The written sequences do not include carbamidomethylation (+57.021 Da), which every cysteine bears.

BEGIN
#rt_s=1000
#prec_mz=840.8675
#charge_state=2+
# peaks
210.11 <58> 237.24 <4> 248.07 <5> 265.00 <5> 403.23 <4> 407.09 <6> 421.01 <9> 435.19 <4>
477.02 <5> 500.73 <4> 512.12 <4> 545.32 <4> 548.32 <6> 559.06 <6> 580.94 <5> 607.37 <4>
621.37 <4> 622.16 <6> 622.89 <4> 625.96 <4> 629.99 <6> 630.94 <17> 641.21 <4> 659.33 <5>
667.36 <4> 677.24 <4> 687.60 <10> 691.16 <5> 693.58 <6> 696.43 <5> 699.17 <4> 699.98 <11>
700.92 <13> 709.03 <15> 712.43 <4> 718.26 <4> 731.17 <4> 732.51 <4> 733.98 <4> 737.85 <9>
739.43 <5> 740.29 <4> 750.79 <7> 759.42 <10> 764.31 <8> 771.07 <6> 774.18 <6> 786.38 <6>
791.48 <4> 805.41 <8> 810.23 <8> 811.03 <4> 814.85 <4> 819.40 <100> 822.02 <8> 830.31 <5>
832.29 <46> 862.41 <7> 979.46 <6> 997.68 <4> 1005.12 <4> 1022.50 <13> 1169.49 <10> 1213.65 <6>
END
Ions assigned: y4 548.32 | y5 +E 677.24 | y6 +K 805.41 | y6^2 403.23 | y7 +G 862.41 | y8 +C 1022.50 | y9 +F 1169.49 | y11^2 +CS 709.03 | y12^2 +T 759.42 | b2 +YT 265.00 | b4 +CS 512.12 | b6 +FC 819.40 | y11-H2O^2 699.98 | b3-H2O 407.09 | b5-H2O 641.21 | a2 237.24 | precursor-H2O^2 832.29
Top hit: YTCSFCGKEAMK(carb)R (prob. 0.85)
Mods: carbamylation on K12; Chemical formula: C69H109N21O22S3; Error: -0.8 ppm; Share of listed intensity explained: 44%; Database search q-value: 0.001; Protein: Large ribosomal subunit protein eL43 (rpl-37A, Q9U2A8); Taxon: Caenorhabditis elegans; Measured neutral mass: 1679.720 Da

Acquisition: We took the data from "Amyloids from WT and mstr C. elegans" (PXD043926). The origin of the sample is Caenorhabditis elegans. The sample: strain: N2; genotype: wild type; material: whole worms; time: young adult; extract: amyloid enrichment (water-recovered, NaCl-precipitated insoluble fraction). Proteolytic enzyme: trypsin. Tandem mass spectra were obtained on Orbitrap Fusion Lumos by means of HCD fragmentation. Fragment m/z values are accurate only to about 0.5.